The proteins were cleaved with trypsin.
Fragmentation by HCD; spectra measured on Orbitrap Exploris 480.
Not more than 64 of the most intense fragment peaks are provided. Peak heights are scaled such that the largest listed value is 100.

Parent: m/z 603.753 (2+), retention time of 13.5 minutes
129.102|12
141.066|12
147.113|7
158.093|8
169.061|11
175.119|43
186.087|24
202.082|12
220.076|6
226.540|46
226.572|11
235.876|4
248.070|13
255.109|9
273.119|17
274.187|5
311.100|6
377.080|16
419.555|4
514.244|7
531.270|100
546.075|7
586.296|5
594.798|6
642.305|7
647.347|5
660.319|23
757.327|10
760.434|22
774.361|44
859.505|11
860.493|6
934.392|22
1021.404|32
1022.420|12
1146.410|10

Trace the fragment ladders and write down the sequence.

Converting the precursor at m/z 603.753 (2+) to neutral mass gives 1205.491 Da.

Stepping through the y ions from the C-terminus, beginning from water plus a proton (19.018):
y1 175.119: +156.101 = R
y2 274.187: +99.068 = V
y4 531.270: +257.083 = perhaps C(+57.02) + P, or E + Q (order unknown)
y5 660.319: +129.049 = E
y6 774.361: +114.042 = N
y7 934.392: +160.031 = C(+57.02)
Mass difference, last y ion to MH+: 272.11 = residues left unassigned

Reading from the N-terminal end, the b series starts at a proton (1.007):
b2 186.087: +185.080 = perhaps A + N, or G + Q (order unknown)
b3 273.119: +87.032 = S

Combined: [gap 185.080]SC(cam)NE[gap 257.083]VR. These steps give only the mass of each gap.

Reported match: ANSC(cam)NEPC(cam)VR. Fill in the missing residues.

Gap 185.080 -> AN (185.080)
Gap 257.083 -> PC(cam) (257.083)
The whole peptide comes to 1205.492 Da, against 1205.491 measured.

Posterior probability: 0.99
Fragment annotation: 175.119 -> y1 | 274.187 -> y2 | 531.270 -> y4 | 660.319 -> y5 | 774.361 -> y6 | 934.392 -> y7 | 1021.404 -> y8 | 186.087 -> b2 | 273.119 -> b3 | 514.244 -> y4-NH3 | 642.305 -> y5-H2O | 757.327 -> y6-NH3 | 169.061 -> b2-NH3 | 255.109 -> b3-H2O | 158.093 -> a2 | 202.082 -> int. NS | 220.076 -> int. SC(cam)-CO | 248.070 -> int. SC(cam)